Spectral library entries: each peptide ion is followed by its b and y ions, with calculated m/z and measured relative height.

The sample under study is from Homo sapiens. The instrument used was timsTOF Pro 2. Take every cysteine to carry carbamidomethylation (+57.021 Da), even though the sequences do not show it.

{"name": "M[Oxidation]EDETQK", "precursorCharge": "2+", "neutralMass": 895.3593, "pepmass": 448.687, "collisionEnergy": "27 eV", "mz": [376.2191, 392.1122, 505.2617, 521.1548, 620.2886, 622.2025, 749.3312], "intensity": [100, 100, 39, 54, 80, 68, 64], "assignment": ["y3", "b3", "y4", "b4", "y5", "b5", "y6"]}

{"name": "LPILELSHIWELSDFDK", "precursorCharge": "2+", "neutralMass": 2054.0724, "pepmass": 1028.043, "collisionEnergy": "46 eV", "mz": [324.2282, 409.2082, 611.2672, 679.4389, 766.4709, 903.5298, 1039.4731], "intensity": [83, 52, 100, 26, 24, 48, 88], "assignment": ["b3", "y3", "y5", "b6", "b7", "b8", "y8"]}

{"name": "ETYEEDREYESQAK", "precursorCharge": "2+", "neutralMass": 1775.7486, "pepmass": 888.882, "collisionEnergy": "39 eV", "mz": [231.0975, 433.2405, 562.2831, 652.2461, 923.3741, 1215.4800, 1254.5597], "intensity": [28, 87, 67, 26, 64, 51, 100], "assignment": ["b2", "y4", "y5", "b5", "b7", "b9", "y10"]}